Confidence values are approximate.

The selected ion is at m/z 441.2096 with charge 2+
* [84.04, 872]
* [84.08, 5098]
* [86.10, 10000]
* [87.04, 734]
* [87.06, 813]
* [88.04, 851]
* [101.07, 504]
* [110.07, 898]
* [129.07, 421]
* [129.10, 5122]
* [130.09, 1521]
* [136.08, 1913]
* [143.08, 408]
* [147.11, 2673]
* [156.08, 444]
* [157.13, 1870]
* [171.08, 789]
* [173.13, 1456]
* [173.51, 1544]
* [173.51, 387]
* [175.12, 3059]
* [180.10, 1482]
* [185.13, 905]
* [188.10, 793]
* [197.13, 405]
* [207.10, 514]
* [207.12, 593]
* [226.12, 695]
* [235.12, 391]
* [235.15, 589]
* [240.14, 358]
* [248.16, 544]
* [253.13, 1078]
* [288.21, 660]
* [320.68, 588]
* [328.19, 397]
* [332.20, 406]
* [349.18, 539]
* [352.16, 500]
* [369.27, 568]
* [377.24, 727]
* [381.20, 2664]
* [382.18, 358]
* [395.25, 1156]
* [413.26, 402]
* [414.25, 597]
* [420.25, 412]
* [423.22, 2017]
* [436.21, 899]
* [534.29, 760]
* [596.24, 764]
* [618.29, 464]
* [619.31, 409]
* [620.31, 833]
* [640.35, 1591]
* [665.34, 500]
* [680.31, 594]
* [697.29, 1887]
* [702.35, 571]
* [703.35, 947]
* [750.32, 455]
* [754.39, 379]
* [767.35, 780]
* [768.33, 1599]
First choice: LATC(cam)SSDK
ID confidence: confident
Modified residues: carbamidomethylation on C4 | Theoretical neutral mass: 880.3960 Da | Mass error: +9.8 ppm | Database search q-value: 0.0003 | From protein: Protein transport protein SEC13 (SEC13, Q04491) | Position in protein: 24-31 | Precursor neutral mass: 880.405 Da | Order taken from the database: S6-D7
Ions assigned:
y1	147.11
y3	349.18
y4	436.21
y5	596.24
y6	697.29
y7	768.33
b2	185.13
y1-18	129.10
y1-17	130.09
y7-18	750.32
a2	157.13
immonium K-17	84.08
immonium L/I	86.10
immonium D	88.04

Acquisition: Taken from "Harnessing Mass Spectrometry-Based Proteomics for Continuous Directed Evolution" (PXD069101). The sample derives from Saccharomyces cerevisiae. The sample: method: nano C18 LC, Orbitrap Fusion DDA, label-free. The sample was digested using trypsin. Frag. method: HCD.